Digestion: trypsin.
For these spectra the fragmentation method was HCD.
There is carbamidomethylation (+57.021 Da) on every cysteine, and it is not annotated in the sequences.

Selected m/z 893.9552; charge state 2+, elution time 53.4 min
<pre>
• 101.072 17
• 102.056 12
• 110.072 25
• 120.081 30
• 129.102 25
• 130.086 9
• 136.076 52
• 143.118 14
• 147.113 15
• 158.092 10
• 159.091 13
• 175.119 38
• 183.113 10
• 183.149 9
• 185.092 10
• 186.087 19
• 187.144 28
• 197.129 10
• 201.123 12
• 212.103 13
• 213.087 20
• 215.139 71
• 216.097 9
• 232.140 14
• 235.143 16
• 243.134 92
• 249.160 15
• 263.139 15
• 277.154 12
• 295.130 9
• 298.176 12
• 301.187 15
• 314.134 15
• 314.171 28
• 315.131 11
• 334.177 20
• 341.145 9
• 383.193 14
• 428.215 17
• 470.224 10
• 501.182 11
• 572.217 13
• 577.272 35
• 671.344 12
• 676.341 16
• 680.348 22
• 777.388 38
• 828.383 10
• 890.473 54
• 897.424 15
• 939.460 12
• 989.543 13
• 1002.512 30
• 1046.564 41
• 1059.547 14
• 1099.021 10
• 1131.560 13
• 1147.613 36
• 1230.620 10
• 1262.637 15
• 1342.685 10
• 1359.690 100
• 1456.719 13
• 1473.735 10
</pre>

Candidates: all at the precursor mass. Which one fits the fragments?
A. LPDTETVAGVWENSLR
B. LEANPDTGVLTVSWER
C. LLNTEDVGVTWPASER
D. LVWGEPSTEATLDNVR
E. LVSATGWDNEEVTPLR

B, sequence LEANPDTGVLTVSWER. Looking at matched b and y ions, we get 1 for A, 16 for B, 2 for C, 1 for D and 1 for E.

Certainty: high, 99%
Peak identities:
ion	m/z
immonium E	102.06
y1-NH3	158.09
immonium W	159.09
y1	175.12
int. TV-H2O	183.11
int. PD-CO	185.09
int. AN	186.09
int. TV	201.12
int. NP	212.10
int. PD	213.09
a2	215.14
b2	243.13
int. PDT	314.13
b3	314.17
int. EAN	315.13
b4	428.22
int. PDTGV	470.22
y4	577.27
y12-H2O^2	671.34
y5	676.34
y12^2	680.35
y6	777.39
y7	890.47
b9	897.42
y8	989.54
y9	1046.56
y10	1147.61
y11	1262.64
y12	1359.69
y13-NH3	1456.72
y13	1473.74